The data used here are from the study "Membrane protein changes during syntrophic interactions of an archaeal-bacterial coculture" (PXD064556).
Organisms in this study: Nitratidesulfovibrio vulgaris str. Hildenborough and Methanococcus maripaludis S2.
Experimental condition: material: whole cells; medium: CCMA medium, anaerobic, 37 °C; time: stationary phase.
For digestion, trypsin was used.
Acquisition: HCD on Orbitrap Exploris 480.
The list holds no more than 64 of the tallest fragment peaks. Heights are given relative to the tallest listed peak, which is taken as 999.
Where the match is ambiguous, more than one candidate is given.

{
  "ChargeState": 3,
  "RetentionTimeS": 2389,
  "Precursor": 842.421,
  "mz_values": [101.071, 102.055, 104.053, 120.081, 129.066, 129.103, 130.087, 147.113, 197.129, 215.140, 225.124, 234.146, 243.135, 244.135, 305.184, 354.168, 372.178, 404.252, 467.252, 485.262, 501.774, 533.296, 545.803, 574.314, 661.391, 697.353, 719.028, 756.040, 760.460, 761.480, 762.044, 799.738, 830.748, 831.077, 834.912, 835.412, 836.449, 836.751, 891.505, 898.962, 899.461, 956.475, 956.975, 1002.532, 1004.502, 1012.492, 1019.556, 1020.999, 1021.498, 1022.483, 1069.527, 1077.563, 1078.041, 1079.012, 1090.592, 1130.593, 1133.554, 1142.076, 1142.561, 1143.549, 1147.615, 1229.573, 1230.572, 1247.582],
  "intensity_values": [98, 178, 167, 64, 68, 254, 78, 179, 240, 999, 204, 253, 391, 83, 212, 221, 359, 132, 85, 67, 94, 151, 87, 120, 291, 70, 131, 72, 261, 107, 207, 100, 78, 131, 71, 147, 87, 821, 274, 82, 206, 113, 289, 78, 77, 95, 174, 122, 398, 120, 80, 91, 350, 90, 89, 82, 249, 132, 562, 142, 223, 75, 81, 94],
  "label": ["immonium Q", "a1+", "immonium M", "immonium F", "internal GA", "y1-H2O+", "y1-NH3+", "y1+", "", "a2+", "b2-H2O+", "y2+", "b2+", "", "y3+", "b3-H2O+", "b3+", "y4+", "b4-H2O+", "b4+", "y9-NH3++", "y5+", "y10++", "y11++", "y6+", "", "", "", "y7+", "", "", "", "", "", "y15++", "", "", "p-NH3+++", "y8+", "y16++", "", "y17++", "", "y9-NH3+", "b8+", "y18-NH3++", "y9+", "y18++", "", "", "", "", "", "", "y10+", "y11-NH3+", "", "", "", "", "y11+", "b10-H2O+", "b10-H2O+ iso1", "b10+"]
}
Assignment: EIELEDKFENMGAQMVKEVASK
Estimated confidence: secure
PTMs: none; Bond coverage: 19 of 21; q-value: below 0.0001; Protein match: Chaperonin GroEL (groEL, Q72AL6); Residues: 59-80; Taxon: Nitratidesulfovibrio vulgaris; Order not fixed by the main ion series: E1-I2, E9-N10